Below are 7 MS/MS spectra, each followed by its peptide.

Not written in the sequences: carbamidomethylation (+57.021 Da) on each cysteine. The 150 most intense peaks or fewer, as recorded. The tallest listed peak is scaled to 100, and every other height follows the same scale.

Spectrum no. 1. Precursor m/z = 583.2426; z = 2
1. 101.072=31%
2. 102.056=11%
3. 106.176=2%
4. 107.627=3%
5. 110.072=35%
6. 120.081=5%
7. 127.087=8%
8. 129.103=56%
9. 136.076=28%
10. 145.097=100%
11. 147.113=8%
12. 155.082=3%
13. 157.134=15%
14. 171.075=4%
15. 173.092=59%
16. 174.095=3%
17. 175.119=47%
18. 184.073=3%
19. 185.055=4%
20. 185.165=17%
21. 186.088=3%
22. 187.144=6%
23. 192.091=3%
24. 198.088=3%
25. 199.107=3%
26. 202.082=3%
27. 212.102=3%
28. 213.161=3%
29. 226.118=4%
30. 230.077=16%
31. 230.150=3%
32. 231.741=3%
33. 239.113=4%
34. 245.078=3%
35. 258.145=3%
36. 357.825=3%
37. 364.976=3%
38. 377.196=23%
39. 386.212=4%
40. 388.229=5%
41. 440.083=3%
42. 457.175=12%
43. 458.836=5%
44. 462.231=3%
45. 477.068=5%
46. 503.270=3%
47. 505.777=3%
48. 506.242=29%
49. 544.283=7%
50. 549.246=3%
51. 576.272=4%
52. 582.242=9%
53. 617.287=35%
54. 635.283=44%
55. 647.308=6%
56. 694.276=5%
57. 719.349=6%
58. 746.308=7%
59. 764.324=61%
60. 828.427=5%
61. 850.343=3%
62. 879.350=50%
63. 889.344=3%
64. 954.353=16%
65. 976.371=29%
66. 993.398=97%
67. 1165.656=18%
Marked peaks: y1 at 175.12; y3 at 377.20; y4 at 506.24; y5 at 635.28; y6 at 764.32; y7 at 879.35; y8 at 993.40; b2 at 173.09; y6-18 at 746.31; y8-17 at 976.37; b2-18 at 155.08; a2 at 145.10; AN internal at 186.09; ND-28 internal at 202.08; ND internal at 230.08; DE internal at 245.08; immonium E at 102.06; b2 isotope at 174.10
Best hit: TANDEEEAMR - secure
Protein match: Cilia- and flagella-associated protein 36 (Tb10.70.1130, Q38B23); Organism: Trypanosoma brucei; Order not shown by the fragments: T1-A2, A8-M9

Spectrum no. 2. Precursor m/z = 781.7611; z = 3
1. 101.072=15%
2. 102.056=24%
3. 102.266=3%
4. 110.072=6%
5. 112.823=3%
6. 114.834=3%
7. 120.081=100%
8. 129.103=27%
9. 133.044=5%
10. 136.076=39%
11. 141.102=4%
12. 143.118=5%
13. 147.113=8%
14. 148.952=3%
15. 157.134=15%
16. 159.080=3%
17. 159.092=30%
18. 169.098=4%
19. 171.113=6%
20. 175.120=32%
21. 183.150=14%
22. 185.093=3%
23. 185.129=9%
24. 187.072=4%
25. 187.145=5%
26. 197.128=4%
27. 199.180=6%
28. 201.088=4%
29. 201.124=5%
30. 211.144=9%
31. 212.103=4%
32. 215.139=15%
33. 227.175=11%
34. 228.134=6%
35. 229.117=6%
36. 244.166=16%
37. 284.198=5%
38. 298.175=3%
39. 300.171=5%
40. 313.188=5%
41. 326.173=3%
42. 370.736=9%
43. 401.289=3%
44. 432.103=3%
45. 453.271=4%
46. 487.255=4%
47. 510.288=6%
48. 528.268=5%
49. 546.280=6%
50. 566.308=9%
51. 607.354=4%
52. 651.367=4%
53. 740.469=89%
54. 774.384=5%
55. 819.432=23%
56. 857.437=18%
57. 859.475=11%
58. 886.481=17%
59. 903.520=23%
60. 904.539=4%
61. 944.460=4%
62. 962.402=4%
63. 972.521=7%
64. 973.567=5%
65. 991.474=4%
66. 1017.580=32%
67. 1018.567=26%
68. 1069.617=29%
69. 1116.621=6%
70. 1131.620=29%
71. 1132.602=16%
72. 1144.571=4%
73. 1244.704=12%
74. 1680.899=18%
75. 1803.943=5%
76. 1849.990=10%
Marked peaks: y1 at 175.12; y3 at 401.29; y6 at 740.47; y6^2+ at 370.74; y7 at 903.52; y8 at 1017.58; y9 at 1116.62; y11 at 1244.70; b2 at 185.13; b8 at 857.44; a2 at 157.13; AV-28 internal at 143.12; AV internal at 171.11; PL-28 internal at 183.15; AD internal at 187.07; LL-28 internal at 199.18; EA internal at 201.09; PL internal at 211.14; LL internal at 227.18; GAV internal at 228.13; DPL internal at 326.17; PLLE internal at 453.27; immonium E at 102.06; immonium F at 120.08; immonium Y at 136.08
Best hit: LAFEADPLLEGAVNYPIELLR - probable
Protein match: Importin N-terminal domain-containing protein (Tb09.160.1250, Q38FR1); Organism: Trypanosoma brucei; Order not shown by the fragments: L1-A2, F3-L8, L9-E10, G11-A12, P16-E18

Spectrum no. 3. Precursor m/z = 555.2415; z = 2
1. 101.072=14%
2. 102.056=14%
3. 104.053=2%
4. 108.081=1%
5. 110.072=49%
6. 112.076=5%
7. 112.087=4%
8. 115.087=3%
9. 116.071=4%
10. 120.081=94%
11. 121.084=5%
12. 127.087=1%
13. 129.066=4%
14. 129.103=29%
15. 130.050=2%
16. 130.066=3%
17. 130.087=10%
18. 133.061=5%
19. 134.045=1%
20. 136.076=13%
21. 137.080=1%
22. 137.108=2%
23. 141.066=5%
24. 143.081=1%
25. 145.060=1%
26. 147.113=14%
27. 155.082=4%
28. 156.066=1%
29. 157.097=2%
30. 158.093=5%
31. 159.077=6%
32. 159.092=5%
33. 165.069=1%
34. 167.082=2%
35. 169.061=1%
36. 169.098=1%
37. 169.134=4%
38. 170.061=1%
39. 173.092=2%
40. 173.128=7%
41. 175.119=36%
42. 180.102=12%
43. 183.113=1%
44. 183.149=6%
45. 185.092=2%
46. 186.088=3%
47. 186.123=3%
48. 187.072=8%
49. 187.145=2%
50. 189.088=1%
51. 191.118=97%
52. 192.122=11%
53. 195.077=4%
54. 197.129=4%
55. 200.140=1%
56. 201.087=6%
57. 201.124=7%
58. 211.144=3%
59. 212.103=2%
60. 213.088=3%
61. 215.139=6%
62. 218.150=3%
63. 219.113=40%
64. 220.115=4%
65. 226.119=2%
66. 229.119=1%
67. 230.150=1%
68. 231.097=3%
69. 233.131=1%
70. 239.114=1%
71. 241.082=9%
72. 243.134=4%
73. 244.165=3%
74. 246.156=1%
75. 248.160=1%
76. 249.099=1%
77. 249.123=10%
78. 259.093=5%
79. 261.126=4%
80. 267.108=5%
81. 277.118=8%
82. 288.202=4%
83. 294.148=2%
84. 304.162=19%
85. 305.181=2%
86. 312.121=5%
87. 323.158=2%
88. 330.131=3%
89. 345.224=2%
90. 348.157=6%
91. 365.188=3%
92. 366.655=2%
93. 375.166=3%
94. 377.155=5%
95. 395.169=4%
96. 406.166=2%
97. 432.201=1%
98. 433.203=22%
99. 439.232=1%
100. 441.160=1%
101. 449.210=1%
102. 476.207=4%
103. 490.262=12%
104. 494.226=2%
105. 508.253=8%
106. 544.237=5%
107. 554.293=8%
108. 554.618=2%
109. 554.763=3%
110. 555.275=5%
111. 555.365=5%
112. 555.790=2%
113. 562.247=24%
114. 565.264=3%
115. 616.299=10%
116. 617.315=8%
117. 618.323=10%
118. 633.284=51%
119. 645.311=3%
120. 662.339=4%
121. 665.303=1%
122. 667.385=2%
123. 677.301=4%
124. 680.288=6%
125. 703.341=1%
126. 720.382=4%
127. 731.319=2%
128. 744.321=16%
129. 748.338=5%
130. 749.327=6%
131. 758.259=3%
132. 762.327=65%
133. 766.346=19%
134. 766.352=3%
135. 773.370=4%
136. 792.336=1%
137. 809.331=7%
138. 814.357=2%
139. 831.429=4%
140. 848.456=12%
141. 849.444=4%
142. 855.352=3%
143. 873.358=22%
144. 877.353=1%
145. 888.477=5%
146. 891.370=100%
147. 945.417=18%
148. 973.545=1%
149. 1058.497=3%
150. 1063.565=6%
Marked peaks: y1 at 175.12; y2 at 304.16; y3 at 433.20; y4 at 562.25; y5 at 633.28; y6 at 762.33; y7 at 891.37; b2 at 219.11; b3 at 348.16; y1-17 at 158.09; y4-18 at 544.24; y6-18 at 744.32; y7-18 at 873.36; a2 at 191.12; EA-28 internal at 173.09; EA internal at 201.09; EE-28 internal at 231.10; EE-18 internal at 241.08; FE-28 internal at 249.12; EE internal at 259.09; FE internal at 277.12; EEA-18 internal at 312.12; EEA internal at 330.13; immonium E at 102.06; immonium R-17 at 112.09; immonium F at 120.08; immonium F isotope at 121.08; a2 isotope at 192.12; b2 isotope at 220.12
Best hit: AFEEAEEER - secure
Order not shown by the fragments: A1-F2

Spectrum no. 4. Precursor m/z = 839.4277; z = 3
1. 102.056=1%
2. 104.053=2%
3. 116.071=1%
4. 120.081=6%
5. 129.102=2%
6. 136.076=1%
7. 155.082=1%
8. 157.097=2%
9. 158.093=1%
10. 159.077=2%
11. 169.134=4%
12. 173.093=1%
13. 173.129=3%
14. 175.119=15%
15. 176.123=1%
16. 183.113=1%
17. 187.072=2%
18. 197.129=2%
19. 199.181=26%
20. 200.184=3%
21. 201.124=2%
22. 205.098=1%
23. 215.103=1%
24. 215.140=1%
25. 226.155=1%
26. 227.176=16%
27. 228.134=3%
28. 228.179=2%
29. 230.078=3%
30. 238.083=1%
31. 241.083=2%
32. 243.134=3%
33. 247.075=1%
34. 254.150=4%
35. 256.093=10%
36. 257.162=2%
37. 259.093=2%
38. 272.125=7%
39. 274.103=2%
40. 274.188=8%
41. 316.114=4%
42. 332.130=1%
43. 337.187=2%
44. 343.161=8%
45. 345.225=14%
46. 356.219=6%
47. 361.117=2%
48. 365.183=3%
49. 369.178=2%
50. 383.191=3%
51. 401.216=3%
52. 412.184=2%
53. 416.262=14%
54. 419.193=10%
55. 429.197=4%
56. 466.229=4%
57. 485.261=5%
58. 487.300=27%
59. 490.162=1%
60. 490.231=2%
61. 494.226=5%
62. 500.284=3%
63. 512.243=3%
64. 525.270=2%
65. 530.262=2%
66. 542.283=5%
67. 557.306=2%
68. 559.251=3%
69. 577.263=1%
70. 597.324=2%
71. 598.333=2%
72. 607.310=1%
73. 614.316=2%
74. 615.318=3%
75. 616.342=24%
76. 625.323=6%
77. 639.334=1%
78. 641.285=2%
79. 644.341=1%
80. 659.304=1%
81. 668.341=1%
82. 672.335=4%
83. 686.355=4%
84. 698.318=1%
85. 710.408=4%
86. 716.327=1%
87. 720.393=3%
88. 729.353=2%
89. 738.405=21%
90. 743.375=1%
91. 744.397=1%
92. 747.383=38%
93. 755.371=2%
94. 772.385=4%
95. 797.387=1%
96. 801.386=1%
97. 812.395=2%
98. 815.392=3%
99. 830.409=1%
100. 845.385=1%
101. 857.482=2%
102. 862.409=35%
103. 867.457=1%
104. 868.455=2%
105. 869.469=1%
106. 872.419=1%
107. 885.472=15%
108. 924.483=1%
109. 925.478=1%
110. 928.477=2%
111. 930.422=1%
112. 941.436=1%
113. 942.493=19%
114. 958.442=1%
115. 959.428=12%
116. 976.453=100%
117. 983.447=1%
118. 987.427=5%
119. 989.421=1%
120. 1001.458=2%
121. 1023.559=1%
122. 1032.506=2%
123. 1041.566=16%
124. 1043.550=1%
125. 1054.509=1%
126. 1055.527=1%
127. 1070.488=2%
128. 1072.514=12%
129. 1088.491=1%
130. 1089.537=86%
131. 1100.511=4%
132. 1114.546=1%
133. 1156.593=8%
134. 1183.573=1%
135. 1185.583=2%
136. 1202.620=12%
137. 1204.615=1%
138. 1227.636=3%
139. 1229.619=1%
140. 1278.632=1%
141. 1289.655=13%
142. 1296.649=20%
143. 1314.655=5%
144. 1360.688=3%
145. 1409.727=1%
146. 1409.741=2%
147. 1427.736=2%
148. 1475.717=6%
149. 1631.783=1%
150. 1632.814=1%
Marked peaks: y1 at 175.12; y2 at 274.19; y3 at 345.23; y4 at 416.26; y5 at 487.30; y6 at 616.34; y7 at 747.38; y8 at 862.41; y9 at 976.45; y10 at 1089.54; y11 at 1202.62; y12 at 1289.66; y13 at 1360.69; y14 at 1475.72; b2 at 227.18; b3 at 356.22; b4 at 485.26; b5 at 542.28; b6 at 639.33; b7 at 738.41; b8 at 885.47; b9 at 942.49; b10 at 1041.57; b11 at 1156.59; b12 at 1227.64; b13 at 1314.66; b14 at 1427.74; y1-17 at 158.09; y2-17 at 257.16; y6-18 at 598.33; y8-17 at 845.39; y9-18 at 958.44; y9-17 at 959.43; y10-17 at 1072.51; y13-17^2+ at 672.34; y14-18^2+ at 729.35; b7-18 at 720.39; b8-18 at 867.46; b9-18 at 924.48; b10-18 at 1023.56; b13-18 at 1296.65; b14-18 at 1409.74; a2 at 199.18; a7 at 710.41; a8 at 857.48; GV-28 internal at 129.10; GP internal at 155.08; GV internal at 157.10; AS internal at 159.08; PV-28 internal at 169.13; SI-28 internal at 173.13; SI-18 internal at 183.11; EG internal at 187.07; PV internal at 197.13; SI internal at 201.12; FG internal at 205.10; VD internal at 215.10; IE-28 internal at 215.14; IN internal at 228.13; ND internal at 230.08; EE-18 internal at 241.08; IE internal at 243.13; DM internal at 247.08; GPV internal at 254.15; DAS-18 internal at 256.09; EE internal at 259.09; GVD internal at 272.13; DAS internal at 274.10; EEG internal at 316.11; MEA internal at 332.13; IND internal at 343.16; NDM internal at 361.12; EGPV internal at 383.19; GPVF internal at 401.22; FGVD internal at 419.19; IEEG internal at 429.20; NDME internal at 490.16; PVFGV internal at 500.28; PVFGVD internal at 615.32; immonium E at 102.06; immonium M at 104.05; immonium F at 120.08; y1 isotope at 176.12; a2 isotope at 200.18; b2 isotope at 228.18
Best hit: IIEEGPVFGVDASIINDMEAAAVR - secure
Protein match: Acetyl-CoA carboxylase, putative (Tb08.10K10.720, Q57YR7); Organism: Trypanosoma brucei; Order not shown by the fragments: none

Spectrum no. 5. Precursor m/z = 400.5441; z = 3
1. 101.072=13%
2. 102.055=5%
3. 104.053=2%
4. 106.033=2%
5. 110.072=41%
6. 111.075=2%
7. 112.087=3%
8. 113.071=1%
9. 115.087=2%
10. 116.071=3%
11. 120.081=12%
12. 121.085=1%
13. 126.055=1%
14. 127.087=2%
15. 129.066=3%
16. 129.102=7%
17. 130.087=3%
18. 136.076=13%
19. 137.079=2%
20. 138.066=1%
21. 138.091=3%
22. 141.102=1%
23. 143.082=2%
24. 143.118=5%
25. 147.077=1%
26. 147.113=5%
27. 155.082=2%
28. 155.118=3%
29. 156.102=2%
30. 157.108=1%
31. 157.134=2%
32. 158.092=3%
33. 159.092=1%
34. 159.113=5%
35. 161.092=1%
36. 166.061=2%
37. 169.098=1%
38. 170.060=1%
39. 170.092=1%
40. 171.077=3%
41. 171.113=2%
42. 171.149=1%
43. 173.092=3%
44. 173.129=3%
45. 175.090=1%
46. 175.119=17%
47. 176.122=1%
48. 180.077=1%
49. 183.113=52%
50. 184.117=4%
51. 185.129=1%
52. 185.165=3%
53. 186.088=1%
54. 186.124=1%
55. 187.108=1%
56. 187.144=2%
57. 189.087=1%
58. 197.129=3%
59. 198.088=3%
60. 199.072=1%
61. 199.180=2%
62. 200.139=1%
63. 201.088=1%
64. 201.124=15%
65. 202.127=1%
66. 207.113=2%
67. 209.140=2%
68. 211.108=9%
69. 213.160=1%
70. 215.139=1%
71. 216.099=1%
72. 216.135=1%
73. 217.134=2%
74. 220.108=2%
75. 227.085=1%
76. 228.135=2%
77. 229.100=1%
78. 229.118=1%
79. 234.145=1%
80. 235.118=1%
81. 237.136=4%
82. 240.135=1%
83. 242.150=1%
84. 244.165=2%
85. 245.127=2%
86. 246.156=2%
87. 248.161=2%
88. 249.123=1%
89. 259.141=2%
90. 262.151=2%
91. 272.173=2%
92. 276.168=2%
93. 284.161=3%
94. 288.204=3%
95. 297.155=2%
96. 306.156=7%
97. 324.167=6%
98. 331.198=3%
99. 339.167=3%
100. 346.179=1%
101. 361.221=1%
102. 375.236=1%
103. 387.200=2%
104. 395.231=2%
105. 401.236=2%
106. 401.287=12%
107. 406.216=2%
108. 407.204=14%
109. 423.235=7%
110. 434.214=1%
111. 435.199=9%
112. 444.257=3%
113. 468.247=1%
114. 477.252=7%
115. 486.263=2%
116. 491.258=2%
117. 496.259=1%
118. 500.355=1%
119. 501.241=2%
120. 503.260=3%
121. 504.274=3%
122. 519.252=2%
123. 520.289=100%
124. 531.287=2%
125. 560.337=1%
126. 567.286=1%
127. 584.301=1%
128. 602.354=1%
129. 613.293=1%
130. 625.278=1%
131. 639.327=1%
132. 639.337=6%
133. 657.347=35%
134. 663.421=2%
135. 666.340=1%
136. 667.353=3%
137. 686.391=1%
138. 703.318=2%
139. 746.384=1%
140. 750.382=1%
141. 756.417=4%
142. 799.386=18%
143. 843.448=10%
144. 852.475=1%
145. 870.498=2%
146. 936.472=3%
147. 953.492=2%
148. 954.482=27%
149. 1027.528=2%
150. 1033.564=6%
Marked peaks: y1 at 175.12; y2 at 276.17; y3 at 423.24; y4 at 520.29; y5 at 657.35; y6 at 756.42; y7 at 843.45; b2 at 229.12; y1-18 at 157.11; y1-17 at 158.09; y2-17 at 259.14; y4-17 at 503.26; y5-18 at 639.34; y8-18 at 953.49; y8-17 at 954.48; y8-18^2+ at 477.25; b2-18 at 211.11; b3-18 at 339.17; a1 at 102.06; a2 at 201.12; SV-28 internal at 159.11; SV-18 internal at 169.10; SV internal at 187.11; QS-18 internal at 198.09; VQ-28 internal at 200.14; VH-28 internal at 209.14; QS internal at 216.10; PF-28 internal at 217.13; VQ internal at 228.14; HP internal at 235.12; VH internal at 237.14; PF internal at 245.13; FT internal at 249.12; SVH-18 internal at 306.16; SVH internal at 324.17; PFT internal at 346.18; immonium Q at 101.07; immonium H at 110.07; immonium R-17 at 112.09; immonium F at 120.08; immonium H isotope at 111.08; immonium F isotope at 121.09; y1 isotope at 176.12; a2 isotope at 202.13
Best hit: EVQSVHPFTR - secure
Protein match: Microsomal signal peptidase 12 kDa subunit (Tb03.48O8.500, Q582V5); Organism: Trypanosoma brucei; Order not shown by the fragments: E1-V2

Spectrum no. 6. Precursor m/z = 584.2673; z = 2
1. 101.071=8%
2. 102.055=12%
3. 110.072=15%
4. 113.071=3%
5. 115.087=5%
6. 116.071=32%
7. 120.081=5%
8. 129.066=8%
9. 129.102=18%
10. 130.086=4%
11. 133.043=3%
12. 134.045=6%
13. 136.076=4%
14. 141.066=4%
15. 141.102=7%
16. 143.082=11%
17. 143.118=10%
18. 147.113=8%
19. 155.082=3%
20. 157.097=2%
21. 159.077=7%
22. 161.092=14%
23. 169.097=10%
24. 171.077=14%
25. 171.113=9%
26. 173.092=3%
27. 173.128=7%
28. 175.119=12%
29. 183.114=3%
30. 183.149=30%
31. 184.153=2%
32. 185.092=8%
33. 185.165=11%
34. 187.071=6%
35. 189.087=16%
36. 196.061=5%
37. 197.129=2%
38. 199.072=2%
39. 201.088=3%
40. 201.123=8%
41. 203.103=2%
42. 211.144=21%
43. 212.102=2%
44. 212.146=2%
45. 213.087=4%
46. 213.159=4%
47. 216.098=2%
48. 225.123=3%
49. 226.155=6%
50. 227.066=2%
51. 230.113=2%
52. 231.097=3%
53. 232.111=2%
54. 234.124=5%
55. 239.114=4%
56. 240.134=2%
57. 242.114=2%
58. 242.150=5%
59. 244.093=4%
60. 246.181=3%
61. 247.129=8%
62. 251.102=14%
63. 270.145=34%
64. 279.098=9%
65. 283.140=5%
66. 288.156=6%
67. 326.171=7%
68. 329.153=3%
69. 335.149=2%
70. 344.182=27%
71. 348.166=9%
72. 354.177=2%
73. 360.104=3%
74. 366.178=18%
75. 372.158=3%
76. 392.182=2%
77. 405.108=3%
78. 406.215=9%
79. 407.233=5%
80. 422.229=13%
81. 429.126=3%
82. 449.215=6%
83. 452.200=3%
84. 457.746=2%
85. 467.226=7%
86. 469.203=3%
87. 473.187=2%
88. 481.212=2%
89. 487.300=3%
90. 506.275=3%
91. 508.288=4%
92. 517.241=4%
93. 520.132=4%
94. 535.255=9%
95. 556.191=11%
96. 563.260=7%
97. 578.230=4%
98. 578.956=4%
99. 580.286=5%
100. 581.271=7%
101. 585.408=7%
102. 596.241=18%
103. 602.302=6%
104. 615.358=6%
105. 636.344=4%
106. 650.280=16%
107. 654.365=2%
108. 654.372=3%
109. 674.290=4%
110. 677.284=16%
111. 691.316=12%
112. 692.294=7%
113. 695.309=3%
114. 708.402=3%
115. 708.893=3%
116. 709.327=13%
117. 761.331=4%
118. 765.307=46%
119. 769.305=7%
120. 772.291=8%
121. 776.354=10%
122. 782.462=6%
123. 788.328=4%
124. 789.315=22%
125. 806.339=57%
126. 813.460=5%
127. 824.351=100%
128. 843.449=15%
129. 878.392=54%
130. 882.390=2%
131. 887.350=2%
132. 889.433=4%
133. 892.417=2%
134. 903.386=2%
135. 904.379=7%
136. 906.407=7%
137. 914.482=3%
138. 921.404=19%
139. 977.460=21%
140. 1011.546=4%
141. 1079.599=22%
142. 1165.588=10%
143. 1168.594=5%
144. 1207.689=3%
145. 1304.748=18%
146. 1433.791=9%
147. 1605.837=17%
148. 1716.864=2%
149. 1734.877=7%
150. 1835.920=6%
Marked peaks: y1 at 175.12; y6 at 677.28; y7 at 776.35; y8 at 889.43; b2 at 279.10; b3 at 392.18; b8 at 878.39; a2 at 251.10; immonium E at 102.06; immonium Y at 136.08
Best hit: DYLVSNGEDR - probable
Protein match: Coatomer subunit alpha (Tb04.5D20.570, Q57UT0); Organism: Trypanosoma brucei; Order not shown by the fragments: D1-Y2, S5-E8

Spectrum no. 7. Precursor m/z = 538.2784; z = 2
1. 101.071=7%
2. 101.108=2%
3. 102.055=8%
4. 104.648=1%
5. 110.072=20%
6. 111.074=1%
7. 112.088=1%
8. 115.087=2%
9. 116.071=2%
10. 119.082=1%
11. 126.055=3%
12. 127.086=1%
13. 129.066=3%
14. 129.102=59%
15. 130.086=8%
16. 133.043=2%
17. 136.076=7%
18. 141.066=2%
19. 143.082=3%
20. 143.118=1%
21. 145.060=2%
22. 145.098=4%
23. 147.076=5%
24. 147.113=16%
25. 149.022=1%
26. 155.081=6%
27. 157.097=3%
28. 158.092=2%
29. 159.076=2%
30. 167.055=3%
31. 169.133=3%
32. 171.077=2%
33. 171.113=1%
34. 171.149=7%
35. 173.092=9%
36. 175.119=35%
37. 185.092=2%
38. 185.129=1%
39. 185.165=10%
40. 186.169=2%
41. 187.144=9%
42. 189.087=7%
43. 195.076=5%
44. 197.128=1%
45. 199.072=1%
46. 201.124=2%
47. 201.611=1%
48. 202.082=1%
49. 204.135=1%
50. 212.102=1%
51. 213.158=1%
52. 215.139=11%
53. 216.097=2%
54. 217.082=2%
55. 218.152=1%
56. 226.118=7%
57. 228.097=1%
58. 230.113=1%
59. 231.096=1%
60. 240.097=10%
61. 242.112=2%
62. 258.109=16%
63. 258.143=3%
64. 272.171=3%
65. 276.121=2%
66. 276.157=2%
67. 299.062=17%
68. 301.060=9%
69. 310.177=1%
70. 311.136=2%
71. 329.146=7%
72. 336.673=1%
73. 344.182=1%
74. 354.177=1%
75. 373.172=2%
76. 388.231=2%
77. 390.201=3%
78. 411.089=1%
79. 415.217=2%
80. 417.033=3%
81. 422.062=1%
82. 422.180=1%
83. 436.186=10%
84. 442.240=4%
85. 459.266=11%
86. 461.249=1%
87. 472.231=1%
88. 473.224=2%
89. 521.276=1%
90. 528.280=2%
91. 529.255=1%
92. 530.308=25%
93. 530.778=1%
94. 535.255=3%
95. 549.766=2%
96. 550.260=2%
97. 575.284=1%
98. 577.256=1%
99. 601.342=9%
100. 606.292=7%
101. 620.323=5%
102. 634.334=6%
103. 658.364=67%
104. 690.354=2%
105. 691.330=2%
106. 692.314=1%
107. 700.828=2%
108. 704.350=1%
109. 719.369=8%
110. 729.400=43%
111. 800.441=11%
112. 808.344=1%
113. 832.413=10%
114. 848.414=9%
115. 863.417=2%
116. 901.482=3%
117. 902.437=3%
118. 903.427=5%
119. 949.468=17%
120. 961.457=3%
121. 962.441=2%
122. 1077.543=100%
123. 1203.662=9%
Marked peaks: y1 at 175.12; y4 at 388.23; y5 at 459.27; y6 at 530.31; y7 at 601.34; y8 at 658.36; y9 at 729.40; y10 at 800.44; y11 at 901.48; b3 at 276.12; y1-17 at 158.09; y5-17 at 442.24; b3-18 at 258.11; b4-18 at 329.15; a2 at 147.08; immonium R-17 at 112.09
Best hit: SSTAAGAAAAAAR - secure
Protein match: Nucleoporin (Tb11.02.0270, Q386P3); Organism: Trypanosoma brucei; Order not shown by the fragments: none

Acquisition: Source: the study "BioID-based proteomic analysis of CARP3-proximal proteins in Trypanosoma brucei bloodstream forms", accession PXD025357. The material is from Trypanosoma brucei. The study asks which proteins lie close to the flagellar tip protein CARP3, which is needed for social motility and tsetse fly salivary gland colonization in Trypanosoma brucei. Cleaved with trypsin. Note that the instrument was Q Exactive. Where isotope peaks gave a fragment's charge, it was converted to its singly charged m/z.